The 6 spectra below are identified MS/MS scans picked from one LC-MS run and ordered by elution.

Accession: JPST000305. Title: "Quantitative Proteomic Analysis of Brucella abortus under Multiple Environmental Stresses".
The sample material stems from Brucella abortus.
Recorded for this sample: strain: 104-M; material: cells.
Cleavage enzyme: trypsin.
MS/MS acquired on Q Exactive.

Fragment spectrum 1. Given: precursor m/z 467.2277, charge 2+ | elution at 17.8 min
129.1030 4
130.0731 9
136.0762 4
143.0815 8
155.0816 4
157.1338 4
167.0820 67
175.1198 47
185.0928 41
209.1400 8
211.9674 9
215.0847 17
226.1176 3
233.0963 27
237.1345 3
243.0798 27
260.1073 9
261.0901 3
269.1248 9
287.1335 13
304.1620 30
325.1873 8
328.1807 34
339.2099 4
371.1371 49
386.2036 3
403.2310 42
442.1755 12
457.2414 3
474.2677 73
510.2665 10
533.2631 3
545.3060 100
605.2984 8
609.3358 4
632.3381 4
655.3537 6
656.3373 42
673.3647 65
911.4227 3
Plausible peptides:
1. EMQAAVER (confidence 99%)
Molecular formula: C37H64N12O14S
Error: +2.4 ppm
Peak annotations: 143.0815 AA internal, 175.1198 y(1), 233.0963 a(2), 243.0798 b(2)-18, 260.1073 MQ internal, 261.0901 b(2), 287.1335 y(2)-17, 304.1620 y(2), 328.1807 y(6)-18(2+), 371.1371 b(3)-18, 386.2036 y(3)-17, 403.2310 y(3), 442.1755 b(4)-18, 457.2414 y(4)-17, 474.2677 y(4), 545.3060 y(5), 655.3537 y(6)-18, 656.3373 y(6)-17, 673.3647 y(6)

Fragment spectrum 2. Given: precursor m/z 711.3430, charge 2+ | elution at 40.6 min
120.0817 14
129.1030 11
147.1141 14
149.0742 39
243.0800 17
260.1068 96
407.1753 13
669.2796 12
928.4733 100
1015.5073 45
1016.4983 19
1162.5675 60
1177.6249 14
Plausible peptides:
1. MQFSPEQDQALK (confidence 90%)
Molecular formula: C61H96N16O21S
Error: +4.1 ppm
Peak annotations: 120.0817 imm(F), 129.1030 y(1)-18, 147.1141 y(1), 243.0800 b(2)-17, 260.1068 b(2), 407.1753 b(3), 928.4733 y(8), 1015.5073 y(9), 1162.5675 y(10)

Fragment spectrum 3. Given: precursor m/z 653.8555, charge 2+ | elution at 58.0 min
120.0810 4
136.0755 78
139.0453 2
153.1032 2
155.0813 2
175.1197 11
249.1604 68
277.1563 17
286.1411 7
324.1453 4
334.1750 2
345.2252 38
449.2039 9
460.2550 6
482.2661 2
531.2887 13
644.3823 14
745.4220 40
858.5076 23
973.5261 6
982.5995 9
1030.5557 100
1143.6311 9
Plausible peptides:
1. YLGDITLADGIR (confidence 99%)
Molecular formula: C58H95N15O19
Error: +2.7 ppm
Peak annotations: 136.0755 imm(Y), 175.1197 y(1), 249.1604 a(2), 277.1563 b(2), 286.1411 LGD internal, 334.1750 b(3), 345.2252 y(3), 449.2039 b(4), 460.2550 y(4), 531.2887 y(5), 644.3823 y(6), 745.4220 y(7), 858.5076 y(8), 973.5261 y(9), 1030.5557 y(10), 1143.6311 y(11)

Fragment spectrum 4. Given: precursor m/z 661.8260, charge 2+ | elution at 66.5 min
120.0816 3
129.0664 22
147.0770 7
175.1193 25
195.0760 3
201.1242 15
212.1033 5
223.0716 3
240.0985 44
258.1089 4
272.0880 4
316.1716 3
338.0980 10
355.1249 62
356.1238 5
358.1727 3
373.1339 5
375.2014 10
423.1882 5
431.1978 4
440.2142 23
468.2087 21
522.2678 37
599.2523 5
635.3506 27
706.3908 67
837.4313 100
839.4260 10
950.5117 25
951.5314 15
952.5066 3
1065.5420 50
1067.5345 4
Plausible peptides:
1. EQDIMAIFAER (confidence 99%)
Molecular formula: C57H91N15O19S
Error: +2.9 ppm
Peak annotations: 120.0816 imm(F), 175.1193 y(1), 240.0985 b(2)-18, 258.1089 b(2), 316.1716 IMA internal, 355.1249 b(3)-18, 358.1727 y(3)-17, 373.1339 b(3), 375.2014 y(3), 431.1978 DIMA internal, 468.2087 b(4)-18, 522.2678 y(4), 599.2523 b(5)-18, 635.3506 y(5), 706.3908 y(6), 837.4313 y(7), 950.5117 y(8), 1065.5420 y(9)

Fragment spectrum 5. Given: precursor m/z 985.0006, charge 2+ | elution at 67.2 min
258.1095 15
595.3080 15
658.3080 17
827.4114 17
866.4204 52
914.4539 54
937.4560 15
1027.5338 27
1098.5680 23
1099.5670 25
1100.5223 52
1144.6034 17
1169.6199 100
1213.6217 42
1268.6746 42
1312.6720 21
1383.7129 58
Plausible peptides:
1. DSELANAVAAISPDELTPR (confidence 90%)
Molecular formula: C83H137N23O32
Error: +3.4 ppm
Peak annotations: 827.4114 y(7), 914.4539 y(8), 1027.5338 y(9), 1098.5680 y(10), 1099.5670 y(10) iso1, 1169.6199 y(11), 1268.6746 y(12)

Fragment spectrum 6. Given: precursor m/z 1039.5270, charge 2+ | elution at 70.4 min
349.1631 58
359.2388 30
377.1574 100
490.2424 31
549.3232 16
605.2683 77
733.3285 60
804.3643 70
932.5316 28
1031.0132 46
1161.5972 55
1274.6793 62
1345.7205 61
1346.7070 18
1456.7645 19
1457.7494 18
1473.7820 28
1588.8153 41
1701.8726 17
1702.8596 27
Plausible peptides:
1. (-17.03)-QAGHLDQALNDFNQAIALR (confidence 90%)
Molecular formula: C90H140N28O29
Error: +2.6 ppm
Peak annotations: 349.1631 a(4), 359.2388 y(3), 377.1574 b(4), 490.2424 b(5), 605.2683 b(6), 733.3285 b(7), 804.3643 b(8), 932.5316 y(8), 1031.0132 precursor-17(2+), 1161.5972 y(10), 1274.6793 y(11), 1345.7205 y(12), 1456.7645 y(13)-17, 1473.7820 y(13), 1588.8153 y(14), 1701.8726 y(15)